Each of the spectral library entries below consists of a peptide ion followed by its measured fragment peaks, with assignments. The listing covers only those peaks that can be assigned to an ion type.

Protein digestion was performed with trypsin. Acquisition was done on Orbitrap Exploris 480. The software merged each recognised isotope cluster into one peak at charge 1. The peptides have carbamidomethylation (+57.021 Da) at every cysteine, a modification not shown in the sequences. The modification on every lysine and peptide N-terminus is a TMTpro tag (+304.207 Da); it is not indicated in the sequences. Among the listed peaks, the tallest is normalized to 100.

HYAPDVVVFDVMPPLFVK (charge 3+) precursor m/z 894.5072
183.15;4% "int. PL-CO"
211.14;2% "int. PL"
213.09;7% "int. PD"
263.10;4% "int. FD"
308.20;4% "int. PPL"
312.16;7% "int. PDV"
338.69;7% "b3²⁺"
358.21;3% "int. PLF"
362.17;5% "int. VFD"
442.27;12% "b1"
451.32;27% "y1"
455.26;2% "int. PPLF"
461.24;3% "int. VVFD"
550.39;17% "y2"
593.33;11% "b8²⁺"
605.34;14% "b2"
676.37;44% "b3"
697.46;13% "y3"
810.54;4% "y4"
888.45;52% "b5"
907.59;18% "y5"
987.52;91% "b6"
1004.65;100% "y6"
1086.59;93% "b7"
1447.75;31% "b10"
Confidence: 0.99